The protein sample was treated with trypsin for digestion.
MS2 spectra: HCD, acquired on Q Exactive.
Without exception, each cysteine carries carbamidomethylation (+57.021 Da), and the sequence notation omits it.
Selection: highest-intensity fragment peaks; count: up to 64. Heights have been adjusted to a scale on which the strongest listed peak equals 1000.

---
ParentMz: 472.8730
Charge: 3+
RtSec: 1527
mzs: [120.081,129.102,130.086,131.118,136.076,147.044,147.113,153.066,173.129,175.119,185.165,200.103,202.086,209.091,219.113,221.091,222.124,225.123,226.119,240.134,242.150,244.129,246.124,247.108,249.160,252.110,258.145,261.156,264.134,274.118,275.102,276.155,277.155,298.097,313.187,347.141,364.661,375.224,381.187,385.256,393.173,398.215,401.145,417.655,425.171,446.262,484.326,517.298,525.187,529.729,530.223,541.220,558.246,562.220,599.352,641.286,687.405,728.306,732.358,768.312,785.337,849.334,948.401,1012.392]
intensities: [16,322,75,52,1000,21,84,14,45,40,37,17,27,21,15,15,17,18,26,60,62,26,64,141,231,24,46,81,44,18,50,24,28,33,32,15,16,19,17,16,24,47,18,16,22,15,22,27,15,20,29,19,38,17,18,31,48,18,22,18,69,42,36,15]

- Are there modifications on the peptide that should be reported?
  Yes, the following: oxidation on M7.

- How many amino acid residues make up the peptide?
  Peptide length = 11 residues.

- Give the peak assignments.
  - y1 +K, 147.113
- y2 +N, 261.156
- y3 +H, 398.215
- y4 +C, 558.246
- y7 +GSM[+15.9949], 849.334
- y7++, 425.171
- y8 +Y, 1012.392
- b2 +YL, 277.155
- y1-H2O, 129.102
- y1-NH3, 130.086
- y2-NH3, 244.129
- y3-NH3, 381.187
- y4-NH3, 541.220
- y5-CH4SO, 641.286
- y7-CH4SO, 785.337
- y7-CH4SO++, 393.173
- y8-CH4SO, 948.401
- y9-NH3++, 562.220
- a2, 249.160
- internal YG, 221.091
- internal LQ, 242.150
- internal HN, 252.110
- internal CH, 298.097
- Imm-Y, 136.076

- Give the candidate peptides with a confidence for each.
  YLQYGSM[+15.9949]CHNK (firm)
Probable second peptide in the scan: EKGLAAVEK (2+), giving b2 258.145, y2 276.155, y3 375.224, y4 446.262, y5 517.298, y7 687.405